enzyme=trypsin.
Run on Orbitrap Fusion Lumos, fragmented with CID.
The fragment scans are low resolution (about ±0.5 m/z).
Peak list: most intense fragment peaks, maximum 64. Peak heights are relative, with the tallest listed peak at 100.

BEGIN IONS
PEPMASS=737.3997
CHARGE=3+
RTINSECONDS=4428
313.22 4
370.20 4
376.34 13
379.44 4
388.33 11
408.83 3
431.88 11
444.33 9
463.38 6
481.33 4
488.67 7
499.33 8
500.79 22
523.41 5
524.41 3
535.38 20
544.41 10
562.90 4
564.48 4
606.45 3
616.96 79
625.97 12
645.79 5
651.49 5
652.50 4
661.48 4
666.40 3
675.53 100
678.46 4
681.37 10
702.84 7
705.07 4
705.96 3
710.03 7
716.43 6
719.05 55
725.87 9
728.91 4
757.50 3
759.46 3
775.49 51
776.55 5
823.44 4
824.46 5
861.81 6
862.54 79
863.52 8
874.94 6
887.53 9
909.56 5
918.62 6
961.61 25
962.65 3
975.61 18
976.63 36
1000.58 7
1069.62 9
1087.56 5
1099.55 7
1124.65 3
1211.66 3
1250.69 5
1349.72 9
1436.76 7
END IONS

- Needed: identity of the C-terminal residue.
  Lysine [K].

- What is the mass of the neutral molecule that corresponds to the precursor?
  It is 2209.177 Da, since (m/z − 1.00728) × 3 gives that value.

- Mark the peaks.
  - 376.34: y1
- 463.38: y2
- 564.48: y3
- 678.46: y4
- 775.49: y5
- 388.33: y5++
- 862.54: y6
- 431.88: y6++
- 961.61: y7
- 481.33: y7++
- 1124.65: y8
- 562.90: y8++
- 1211.66: y9
- 606.45: y9++
- 661.48: y4-NH3
- 757.50: y5-H2O
- 499.33: b3-NH3
- 1069.62: b10-NH3
- 776.55: y5 M+1
- 863.52: y6 M+1
- 962.65: y7 M+1

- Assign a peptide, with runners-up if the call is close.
  1. (tmt)-SQANGAGALSYVSPNTSK(tmt), high

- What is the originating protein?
  Poly(A)-specific ribonuclease PARN (PARN, O95453), residues 151 to 168.

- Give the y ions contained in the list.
  y1, y2, y3, y4, y5, y6, y7, y8 and y9.